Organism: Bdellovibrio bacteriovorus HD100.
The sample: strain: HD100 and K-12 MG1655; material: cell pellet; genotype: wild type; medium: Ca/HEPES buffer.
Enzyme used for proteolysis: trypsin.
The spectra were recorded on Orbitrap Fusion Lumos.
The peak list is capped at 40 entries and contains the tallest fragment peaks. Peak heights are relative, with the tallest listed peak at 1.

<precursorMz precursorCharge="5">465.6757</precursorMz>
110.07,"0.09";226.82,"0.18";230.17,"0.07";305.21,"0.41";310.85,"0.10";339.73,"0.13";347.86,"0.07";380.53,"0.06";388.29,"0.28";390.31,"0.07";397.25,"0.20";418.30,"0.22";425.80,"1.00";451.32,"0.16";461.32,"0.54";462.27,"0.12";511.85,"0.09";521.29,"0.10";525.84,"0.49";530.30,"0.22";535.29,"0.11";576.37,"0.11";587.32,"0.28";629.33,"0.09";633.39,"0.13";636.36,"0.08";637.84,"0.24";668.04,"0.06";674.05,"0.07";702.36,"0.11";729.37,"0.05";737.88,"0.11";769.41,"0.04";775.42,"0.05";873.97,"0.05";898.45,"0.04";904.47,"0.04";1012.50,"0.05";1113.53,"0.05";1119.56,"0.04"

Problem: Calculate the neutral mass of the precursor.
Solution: The value is 2323.342 Da, the product of (m/z − 1.00728) and 5.

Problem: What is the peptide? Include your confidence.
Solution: [TMTpro]-LK[TMTpro]AETNEHDRAK[TMTpro]
Probability: 0.99

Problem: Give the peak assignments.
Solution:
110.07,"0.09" imm(H);226.82,"0.18" y3^3;230.17,"0.07" unknown;305.21,"0.41" intact tag;310.85,"0.10" y5^3;339.73,"0.13" y3^2;347.86,"0.07" unknown;380.53,"0.06" unknown;388.29,"0.28" unknown;390.31,"0.07" a1;397.25,"0.20" y4^2;418.30,"0.22" b1;425.80,"1.00" b2^2;451.32,"0.16" y1;461.32,"0.54" b3^2;462.27,"0.12" precursor-NH3^5;511.85,"0.09" unknown;521.29,"0.10" y6-H2O^2;525.84,"0.49" b4^2;530.30,"0.22" y6^2;535.29,"0.11" unknown;576.37,"0.11" b5^2;587.32,"0.28" y7^2;629.33,"0.09" y8-NH3^2;633.39,"0.13" b6^2;636.36,"0.08" y11^3;637.84,"0.24" y8^2;668.04,"0.06" unknown;674.05,"0.07" unknown;702.36,"0.11" y9^2;729.37,"0.05" y10-NH3^2;737.88,"0.11" y10^2;769.41,"0.04" unknown;775.42,"0.05" unknown;873.97,"0.05" unknown;898.45,"0.04" unknown;904.47,"0.04" unknown;1012.50,"0.05" unknown;1113.53,"0.05" unknown;1119.56,"0.04" unknown

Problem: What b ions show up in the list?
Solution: b1, b2, b3, b4, b5 and b6.

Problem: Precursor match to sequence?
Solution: The deviation from the calculated m/z of 465.6759 is -0.4 ppm.

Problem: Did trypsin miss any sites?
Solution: 2, namely after K2 and R10.